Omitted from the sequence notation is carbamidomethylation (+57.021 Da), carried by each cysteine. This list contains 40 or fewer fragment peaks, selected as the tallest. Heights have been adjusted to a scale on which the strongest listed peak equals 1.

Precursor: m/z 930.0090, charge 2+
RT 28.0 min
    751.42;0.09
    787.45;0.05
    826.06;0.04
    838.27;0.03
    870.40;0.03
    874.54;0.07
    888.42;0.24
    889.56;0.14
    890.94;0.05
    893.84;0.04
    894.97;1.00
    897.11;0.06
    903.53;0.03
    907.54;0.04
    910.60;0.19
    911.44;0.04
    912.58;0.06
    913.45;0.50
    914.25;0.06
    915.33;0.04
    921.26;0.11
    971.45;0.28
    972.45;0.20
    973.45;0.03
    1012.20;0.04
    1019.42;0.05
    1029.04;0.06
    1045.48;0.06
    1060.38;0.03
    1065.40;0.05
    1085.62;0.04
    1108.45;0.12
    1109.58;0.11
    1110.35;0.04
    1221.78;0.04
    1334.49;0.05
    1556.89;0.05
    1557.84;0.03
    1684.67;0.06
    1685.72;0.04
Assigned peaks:
mz,ion
787.45,y(6)
874.54,y(7)
971.45,y(8)
1108.45,y(9)
751.42,b(7)
888.42,b(8)
1556.89,b(14)
1684.67,b(15)
870.40,b(8)-H2O
921.26,precursor-H2O²⁺
889.56,b(8) iso1
972.45,y(8) iso1
1557.84,b(14) iso1
1685.72,b(15) iso1
Call: PLAKDLLHPSPEEEKR (0.99)
Mods: none
Error: +4.6 ppm
Cleavages seen: 6 of 15
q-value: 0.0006
Protein's organism: Homo sapiens

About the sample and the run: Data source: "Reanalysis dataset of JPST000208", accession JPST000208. The sample was taken from Homo sapiens. Conditions of this sample: material: cultured cells; health: colorectal cancer; mixed cell lines: SW480 (non-metastatic) and SW620 (metastatic). For digestion, trypsin was used. Data acquired on LTQ Orbitrap Velos. Fragment m/z values are accurate only to about 0.5.